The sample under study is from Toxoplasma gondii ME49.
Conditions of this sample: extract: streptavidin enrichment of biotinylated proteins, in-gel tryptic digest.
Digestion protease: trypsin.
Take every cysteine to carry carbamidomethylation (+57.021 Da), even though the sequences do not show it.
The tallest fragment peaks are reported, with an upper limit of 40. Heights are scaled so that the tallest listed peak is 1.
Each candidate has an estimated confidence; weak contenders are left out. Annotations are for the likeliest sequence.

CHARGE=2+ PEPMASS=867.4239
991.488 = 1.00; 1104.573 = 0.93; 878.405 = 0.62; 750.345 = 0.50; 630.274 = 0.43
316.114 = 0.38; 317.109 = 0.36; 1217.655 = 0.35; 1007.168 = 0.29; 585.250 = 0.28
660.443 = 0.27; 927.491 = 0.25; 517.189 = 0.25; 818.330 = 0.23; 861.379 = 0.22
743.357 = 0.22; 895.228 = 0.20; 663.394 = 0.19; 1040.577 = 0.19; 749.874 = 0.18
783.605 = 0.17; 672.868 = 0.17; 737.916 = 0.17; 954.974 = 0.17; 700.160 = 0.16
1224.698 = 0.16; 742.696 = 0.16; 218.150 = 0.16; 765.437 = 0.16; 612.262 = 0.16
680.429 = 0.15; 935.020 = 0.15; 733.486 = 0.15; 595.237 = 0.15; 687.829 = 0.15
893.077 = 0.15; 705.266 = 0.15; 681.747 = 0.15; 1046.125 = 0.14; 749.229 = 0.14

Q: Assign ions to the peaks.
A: 218.150 y2, 750.345 y6, 878.405 y7, 991.488 y8, 1104.573 y9, 1217.655 y10, 317.109 b3, 517.189 b5, 630.274 b6, 743.357 b7, 861.379 y7-NH3, 927.491 y8-CH4SO, 1040.577 y9-CH4SO, 1224.698 y11-CH4SO, 612.262 b6-H2O, 316.114 internal DEA

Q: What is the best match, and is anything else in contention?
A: {"SNDEALILQQEM(ox)QAK": "high, 99%"}

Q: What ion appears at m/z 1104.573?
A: The peak at m/z 1104.573 is the ion y9, which here means the last 9 residues (ILQQEMQAK), charge 1+.

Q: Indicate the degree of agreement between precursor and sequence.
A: That is an error of +1.8 ppm, since the calculated m/z is 867.4224.

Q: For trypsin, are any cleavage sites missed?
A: The peptide contains none.

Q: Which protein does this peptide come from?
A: RNA helicase (TGME49_298020, S8GUE5), residues 922 to 936.